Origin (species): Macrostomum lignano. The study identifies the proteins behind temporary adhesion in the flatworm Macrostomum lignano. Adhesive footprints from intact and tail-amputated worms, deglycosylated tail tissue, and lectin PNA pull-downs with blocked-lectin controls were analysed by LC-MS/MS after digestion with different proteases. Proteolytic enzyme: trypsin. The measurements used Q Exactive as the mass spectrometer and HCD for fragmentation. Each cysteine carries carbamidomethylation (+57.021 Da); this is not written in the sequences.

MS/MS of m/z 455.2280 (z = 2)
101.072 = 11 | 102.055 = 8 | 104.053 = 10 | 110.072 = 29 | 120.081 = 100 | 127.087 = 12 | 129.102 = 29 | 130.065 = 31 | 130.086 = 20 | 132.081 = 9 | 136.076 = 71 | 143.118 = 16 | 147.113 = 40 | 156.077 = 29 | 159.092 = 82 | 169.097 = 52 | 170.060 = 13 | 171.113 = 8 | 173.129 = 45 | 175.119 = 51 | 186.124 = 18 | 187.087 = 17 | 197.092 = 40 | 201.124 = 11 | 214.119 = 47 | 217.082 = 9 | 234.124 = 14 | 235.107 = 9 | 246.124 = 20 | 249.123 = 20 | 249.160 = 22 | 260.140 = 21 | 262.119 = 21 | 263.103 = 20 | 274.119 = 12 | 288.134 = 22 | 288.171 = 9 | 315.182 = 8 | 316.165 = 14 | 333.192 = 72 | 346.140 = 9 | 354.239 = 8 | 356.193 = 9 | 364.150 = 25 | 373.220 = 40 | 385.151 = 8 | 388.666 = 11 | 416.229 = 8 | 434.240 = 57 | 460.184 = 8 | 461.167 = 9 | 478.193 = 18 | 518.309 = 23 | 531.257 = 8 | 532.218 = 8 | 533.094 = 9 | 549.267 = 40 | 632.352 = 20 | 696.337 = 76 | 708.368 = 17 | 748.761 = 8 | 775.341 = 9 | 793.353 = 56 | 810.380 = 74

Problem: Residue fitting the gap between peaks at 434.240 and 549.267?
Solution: Observed 115.027, residue mass 115.027, matched to aspartate (D).

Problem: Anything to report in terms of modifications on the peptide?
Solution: The answer is no.

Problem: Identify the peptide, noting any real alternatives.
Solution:
1) VNFDTWK [99%]

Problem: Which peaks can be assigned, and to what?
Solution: 147.113: y1, 333.192: y2, 434.240: y3, 549.267: y4, 696.337: y5, 810.380: y6, 214.119: b2, 129.102: y1-H2O, 130.086: y1-NH3, 315.182: y2-H2O, 316.165: y2-NH3, 416.229: y3-H2O, 531.257: y4-H2O, 793.353: y6-NH3, 197.092: b2-NH3, 186.124: a2, 217.082: internal DT, 234.124: internal NF-CO, 235.107: internal FD-CO, 260.140: internal TW-CO, 262.119: internal NF, 263.103: internal FD, 288.134: internal TW, 346.140: internal FDT-H2O, 364.150: internal FDT, 478.193: internal NFDT, 120.081: Imm-F, 159.092: Imm-W